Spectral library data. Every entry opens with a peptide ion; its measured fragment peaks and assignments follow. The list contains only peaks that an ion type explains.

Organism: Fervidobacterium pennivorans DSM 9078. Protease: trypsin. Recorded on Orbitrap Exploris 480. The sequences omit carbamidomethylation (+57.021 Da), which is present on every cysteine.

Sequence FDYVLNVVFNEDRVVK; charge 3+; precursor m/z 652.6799
120.081: 100 "imm(F)"
129.102: 33 "y1-18"
130.086: 7 "y1-17"
136.076: 87 "imm(Y)"
147.113: 14 "y1"
173.128: 43 "y3(2+)"
235.107: 15 "a2"
263.100: 18 "b2"
327.203: 13 "int. VLN"
378.166: 5 "int. DYV"
426.161: 8 "b3"
501.350: 5 "y4"
553.305: 5 "y9(2+)"
659.860: 5 "y11(2+)"
716.401: 10 "y12(2+)"
847.470: 4 "y14(2+)"
859.465: 11 "y7"
1006.531: 30 "y8"
1105.600: 25 "y9"
1204.670: 7 "y10"
1318.710: 7 "y11"
1431.809: 4 "y12"
Certainty: 0.99

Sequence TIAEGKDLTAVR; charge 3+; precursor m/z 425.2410
155.081: 4 "int. TA-18"
157.133: 2 "int. IA-28"
158.092: 1 "y1-17"
173.091: 13 "int. TA"
175.118: 13 "y1"
185.128: 1 "int. IA"
186.123: 17 "int. GK"
187.143: 100 "a2"
197.128: 1 "b2-18"
201.086: 9 "int. AE"
201.122: 4 "int. DL-28"
215.138: 12 "b2"
229.118: 2 "int. DL"
257.160: 2 "y2-17"
274.186: 2 "y2"
286.178: 1 "b3"
297.155: 2 "int. EGK-18"
301.150: 3 "int. GKD"
315.166: 4 "int. EGK"
345.225: 7 "y3"
393.231: 1 "y7-17(2+)"
397.206: 2 "b4-18"
401.740: 4 "y7(2+)"
414.230: 1 "int. GKDL"
428.255: 1 "y4-18"
429.247: 1 "y4-17"
430.251: 14 "y8(2+)"
446.270: 14 "y4"
456.243: 2 "b9-18(2+)"
485.767: 9 "y9-18(2+)"
494.772: 4 "y9(2+)"
521.285: 3 "y10-18(2+)"
530.290: 21 "y10(2+)"
559.354: 15 "y5"
674.380: 36 "y6"
802.476: 4 "y7"
859.494: 17 "y8"
988.533: 3 "y9"
Certainty: 0.99

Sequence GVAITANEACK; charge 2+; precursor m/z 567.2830
129.102: 100 "a2"
130.087: 8 "y1-17"
133.043: 4 "imm(C(cam))"
143.118: 2 "int. VA-28"
145.097: 2 "int. TA-28"
147.113: 11 "y1"
157.097: 49 "b2"
157.133: 24 "int. AI-28"
158.093: 5 "int. AN-28"
171.113: 3 "int. VA"
173.092: 3 "int. TA"
185.128: 7 "int. AI"
186.088: 3 "int. AN"
187.144: 2 "int. IT-28"
197.129: 4 "int. IT-18"
215.139: 11 "int. IT"
228.134: 57 "b3"
244.093: 4 "int. NE"
289.133: 3 "y2-18"
307.144: 20 "y2"
313.223: 6 "a4"
315.132: 5 "int. ANE"
341.219: 3 "b4"
378.181: 14 "y3"
416.179: 3 "int. TANE"
480.231: 2 "y9-18(2+)"
489.213: 2 "y4-18"
507.222: 6 "y4"
621.265: 13 "y5"
692.301: 21 "y6"
793.350: 66 "y7"
906.437: 19 "y8"
977.470: 17 "y9"
Certainty: 0.99

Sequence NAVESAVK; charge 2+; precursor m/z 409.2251
129.102: 40 "y1-18"
130.086: 33 "y1-17"
147.113: 100 "y1"
158.092: 64 "a2"
169.060: 3 "b2-17"
186.087: 31 "b2"
246.181: 16 "y2"
268.131: 2 "b3-17"
270.106: 7 "int. ESA-18"
285.156: 6 "b3"
288.119: 9 "int. ESA"
298.140: 2 "int. VES-18"
308.170: 2 "y6-17(2+)"
316.151: 3 "int. VES"
316.684: 4 "y6(2+)"
317.218: 9 "y3"
387.189: 15 "int. AVES"
515.281: 15 "y5-18"
533.292: 44 "y5"
614.350: 2 "y6-18"
632.360: 37 "y6"
703.397: 10 "y7"
Certainty: 0.99